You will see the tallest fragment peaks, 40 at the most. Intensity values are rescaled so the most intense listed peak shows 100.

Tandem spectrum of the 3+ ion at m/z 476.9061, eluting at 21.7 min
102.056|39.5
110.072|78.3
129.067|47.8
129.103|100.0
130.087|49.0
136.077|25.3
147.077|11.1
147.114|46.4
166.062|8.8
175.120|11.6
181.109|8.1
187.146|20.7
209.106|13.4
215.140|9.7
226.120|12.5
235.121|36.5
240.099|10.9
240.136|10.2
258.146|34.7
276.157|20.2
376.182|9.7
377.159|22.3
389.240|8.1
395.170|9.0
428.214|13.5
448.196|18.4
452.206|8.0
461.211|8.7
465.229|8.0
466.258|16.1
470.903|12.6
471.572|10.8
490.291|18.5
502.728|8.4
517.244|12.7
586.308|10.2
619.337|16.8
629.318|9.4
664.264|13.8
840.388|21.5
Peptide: EQHATDKETIEK, probability 99%
Modifications: none
Chemical formula: C59H97N17O24
Matched intensity: 65%
Protein's organism: Candida albicans
Termini: one end was not made by the enzyme
Fragment annotation: a1 = 102.056 | H immonium = 110.072 | y1-H2O = 129.103 | y1-NH3 = 130.087 | y1 = 147.114 | int(HA-CO) = 181.109 | int(TI-CO) = 187.146 | int(HA) = 209.106 | int(TI) = 215.140 | b2-H2O = 240.099 | y2-H2O = 258.146 | y2 = 276.157 | b3-H2O = 377.159 | y3 = 389.240 | b3 = 395.170 | b4-H2O = 448.196 | b8-H2O 2+ = 461.211 | parent-H2O 3+ = 470.903 | y4 = 490.291 | y10 2+ = 586.308 | y5 = 619.337

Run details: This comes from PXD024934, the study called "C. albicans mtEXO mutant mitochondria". Organism: Candida albicans. Conditions of this sample: material: isolated mitochondria; extract: FASP trypsin digest. For digestion, trypsin was used. Instrument = LTQ Orbitrap Elite; fragmentation = HCD.